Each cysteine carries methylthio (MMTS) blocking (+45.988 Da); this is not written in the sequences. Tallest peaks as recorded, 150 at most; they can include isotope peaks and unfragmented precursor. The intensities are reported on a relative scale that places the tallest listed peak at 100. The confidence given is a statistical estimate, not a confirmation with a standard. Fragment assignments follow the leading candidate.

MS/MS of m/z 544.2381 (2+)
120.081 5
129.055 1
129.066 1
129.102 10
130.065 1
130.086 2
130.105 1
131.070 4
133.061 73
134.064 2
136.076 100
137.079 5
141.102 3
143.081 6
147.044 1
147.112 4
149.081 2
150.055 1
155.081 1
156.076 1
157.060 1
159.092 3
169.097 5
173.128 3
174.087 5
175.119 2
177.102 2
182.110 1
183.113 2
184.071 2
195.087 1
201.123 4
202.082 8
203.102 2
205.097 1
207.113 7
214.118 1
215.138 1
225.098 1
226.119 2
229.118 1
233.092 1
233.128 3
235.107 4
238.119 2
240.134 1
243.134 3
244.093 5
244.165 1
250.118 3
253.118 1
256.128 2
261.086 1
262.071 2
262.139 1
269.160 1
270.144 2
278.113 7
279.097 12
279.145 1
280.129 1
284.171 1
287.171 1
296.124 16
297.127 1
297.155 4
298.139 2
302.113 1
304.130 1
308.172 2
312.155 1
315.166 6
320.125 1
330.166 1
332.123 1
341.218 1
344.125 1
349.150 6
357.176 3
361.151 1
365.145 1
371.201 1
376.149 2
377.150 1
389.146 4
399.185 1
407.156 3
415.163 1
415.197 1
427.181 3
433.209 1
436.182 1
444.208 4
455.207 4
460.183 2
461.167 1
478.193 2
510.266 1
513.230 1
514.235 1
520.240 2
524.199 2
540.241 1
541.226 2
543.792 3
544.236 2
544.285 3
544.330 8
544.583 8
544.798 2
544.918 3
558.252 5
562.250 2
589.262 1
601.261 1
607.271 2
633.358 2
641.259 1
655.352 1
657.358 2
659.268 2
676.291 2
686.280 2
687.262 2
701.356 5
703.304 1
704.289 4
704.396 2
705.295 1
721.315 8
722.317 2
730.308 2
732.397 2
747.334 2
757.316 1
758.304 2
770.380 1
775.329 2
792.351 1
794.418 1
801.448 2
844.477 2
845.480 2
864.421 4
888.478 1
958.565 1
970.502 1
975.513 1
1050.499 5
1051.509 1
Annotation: 133.06 -> y1+ +N, 296.12 -> y2+ +Y, 202.08 -> b2+ +NS, 315.17 -> b3+ +L, 444.21 -> b4+ +E, 558.25 -> b5+ +N, 721.32 -> b6+ +Y, 792.35 -> b7+ +A, 278.11 -> y2-H2O+, 279.10 -> y2-NH3+, 349.15 -> y3-H2O+, 184.07 -> b2-H2O+, 297.16 -> b3-H2O+, 298.14 -> b3-NH3+, 427.18 -> b4-NH3+, 540.24 -> b5-H2O+, 541.23 -> b5-NH3+, 703.30 -> b6-H2O+, 704.29 -> b6-NH3+, 775.33 -> b7-NH3+, 174.09 -> a2+, 287.17 -> a3+, 544.24 -> parent++, 173.13 -> int(SL-CO), 183.11 -> int(SL-H2O), 201.12 -> int(SL), 207.11 -> int(YA-CO), 215.14 -> int(LE-CO), 235.11 -> int(YA), 243.13 -> int(LE), 244.09 -> int(EN), 312.16 -> int(SLE-H2O), 330.17 -> int(SLE), 357.18 -> int(LEN), 389.15 -> int(ENY-H2O), 407.16 -> int(ENY), 478.19 -> int(ENYA), 520.24 -> int(LENY), 136.08 -> Imm-Y, 134.06 -> y1+ 13C, 137.08 -> Imm-Y 13C, 297.13 -> y2+ 13C, 705.30 -> b6-NH3+ 13C, 722.32 -> b6+ 13C
Best candidate: NSLENYAYN (confidence 99%)
PTMs: none
Mass error: -0.1 ppm
Bond coverage: 7 of 8
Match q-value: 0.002
Neutral mass: 1086.462 Da
Cleavage: one end was not made by the enzyme
Stretches of unproven order: N1-S2

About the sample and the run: The sample analysed here came from Marchantia polymorpha. Protease used: trypsin. MS instrument: Orbitrap Exploris 480 | fragmentation: HCD.